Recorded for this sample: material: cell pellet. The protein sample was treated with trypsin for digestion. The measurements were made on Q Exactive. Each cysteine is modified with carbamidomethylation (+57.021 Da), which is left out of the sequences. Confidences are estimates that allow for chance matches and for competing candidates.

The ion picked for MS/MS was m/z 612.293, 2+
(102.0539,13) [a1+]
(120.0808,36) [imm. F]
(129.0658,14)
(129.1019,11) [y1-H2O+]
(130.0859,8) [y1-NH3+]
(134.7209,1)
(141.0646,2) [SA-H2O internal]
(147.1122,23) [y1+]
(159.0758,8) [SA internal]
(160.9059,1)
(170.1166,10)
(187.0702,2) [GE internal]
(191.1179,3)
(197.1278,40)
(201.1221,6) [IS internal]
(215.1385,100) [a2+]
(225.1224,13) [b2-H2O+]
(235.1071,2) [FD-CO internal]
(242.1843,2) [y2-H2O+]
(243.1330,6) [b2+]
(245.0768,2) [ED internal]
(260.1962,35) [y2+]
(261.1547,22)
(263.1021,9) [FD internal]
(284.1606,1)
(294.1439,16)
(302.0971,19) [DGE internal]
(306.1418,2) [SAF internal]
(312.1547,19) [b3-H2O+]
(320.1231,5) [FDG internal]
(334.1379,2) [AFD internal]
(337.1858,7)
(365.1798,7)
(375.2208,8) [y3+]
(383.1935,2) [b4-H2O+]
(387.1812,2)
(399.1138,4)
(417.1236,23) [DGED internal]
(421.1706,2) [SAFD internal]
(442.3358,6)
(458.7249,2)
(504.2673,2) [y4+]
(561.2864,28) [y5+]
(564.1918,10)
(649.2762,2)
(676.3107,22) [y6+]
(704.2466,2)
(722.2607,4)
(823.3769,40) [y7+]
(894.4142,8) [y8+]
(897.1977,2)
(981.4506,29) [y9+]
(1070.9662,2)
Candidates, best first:
  EISAFDGEDIK [99%]
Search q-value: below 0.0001 | Observed mass: 1222.571 Da | Order taken from the database: E1-I2